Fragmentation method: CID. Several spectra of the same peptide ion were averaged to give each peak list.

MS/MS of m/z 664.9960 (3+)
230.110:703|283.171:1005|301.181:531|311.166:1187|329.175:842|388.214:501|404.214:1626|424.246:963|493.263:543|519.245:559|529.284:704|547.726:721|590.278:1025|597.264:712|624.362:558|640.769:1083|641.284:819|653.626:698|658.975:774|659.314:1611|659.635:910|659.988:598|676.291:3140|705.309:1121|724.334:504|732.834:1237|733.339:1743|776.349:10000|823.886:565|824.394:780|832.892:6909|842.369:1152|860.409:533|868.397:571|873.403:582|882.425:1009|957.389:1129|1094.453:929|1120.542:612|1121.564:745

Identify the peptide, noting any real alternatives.
AGTVISLASVHDHDADAGTR 99%

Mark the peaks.
404.214  y4
519.245  y5
590.278  y6
705.309  y7
842.369  y8
957.389  y9
1094.453  y10
547.726  y10++
597.264  y11++
640.769  y12++
676.291  y13++
732.834  y14++
776.349  y15++
832.892  y16++
882.425  y17++
230.110  b3
329.175  b4
529.284  b6
724.334  y14-NH3++
823.886  y16-H2O++
824.394  y16-NH3++
873.403  y17-H2O++
311.166  b4-H2O
424.246  b5-H2O
624.362  b7-H2O
301.181  a4
658.975  parent-H2O+++
659.314  parent-NH3+++
733.339  y14++ isotope